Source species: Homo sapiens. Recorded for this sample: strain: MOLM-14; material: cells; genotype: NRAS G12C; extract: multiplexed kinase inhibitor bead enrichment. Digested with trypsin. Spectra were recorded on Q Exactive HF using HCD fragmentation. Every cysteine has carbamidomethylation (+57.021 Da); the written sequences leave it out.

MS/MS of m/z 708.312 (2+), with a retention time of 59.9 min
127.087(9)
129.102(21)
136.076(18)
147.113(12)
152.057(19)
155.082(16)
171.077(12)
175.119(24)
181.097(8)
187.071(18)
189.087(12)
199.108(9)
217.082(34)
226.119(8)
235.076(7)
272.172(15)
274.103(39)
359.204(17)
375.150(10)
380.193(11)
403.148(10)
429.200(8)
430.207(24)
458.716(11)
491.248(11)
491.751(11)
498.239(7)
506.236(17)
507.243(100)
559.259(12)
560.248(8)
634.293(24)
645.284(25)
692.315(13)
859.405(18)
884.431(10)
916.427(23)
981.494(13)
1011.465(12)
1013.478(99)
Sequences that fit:
- TDGEPGPQGW[Dioxidation]SPR: high, 90%
Mods: dioxidation on W10; Backbone bonds with an ion: 9 of 12; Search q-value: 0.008; Protein: dCTP pyrophosphatase 1 (DCTPP1, Q9H773); Taxon: Homo sapiens; Residues whose order the peaks leave open: T1-D2, P7-Q8, G9-W10
Identified fragments:
127.087(9) (int(PG-CO))
129.102(21) (n/a)
136.076(18) (n/a)
147.113(12) (n/a)
152.057(19) (n/a)
155.082(16) (int(PG))
171.077(12) (n/a)
175.119(24) (y1)
181.097(8) (n/a)
187.071(18) (int(GE))
189.087(12) (a2)
199.108(9) (n/a)
217.082(34) (b2)
226.119(8) (int(PQ))
235.076(7) (n/a)
272.172(15) (y2)
274.103(39) (b3)
359.204(17) (y3)
375.150(10) (a4)
380.193(11) (int(PGPQ))
403.148(10) (b4)
429.200(8) (n/a)
430.207(24) (y7++)
458.716(11) (y8++)
491.248(11) (n/a)
491.751(11) (n/a)
498.239(7) (y9-H2O++)
506.236(17) (n/a)
507.243(100) (y9++)
559.259(12) (y4-H2O)
560.248(8) (y4-NH3)
634.293(24) (y5)
645.284(25) (n/a)
692.315(13) (n/a)
859.405(18) (y7)
884.431(10) (n/a)
916.427(23) (y8)
981.494(13) (n/a)
1011.465(12) (n/a)
1013.478(99) (y9)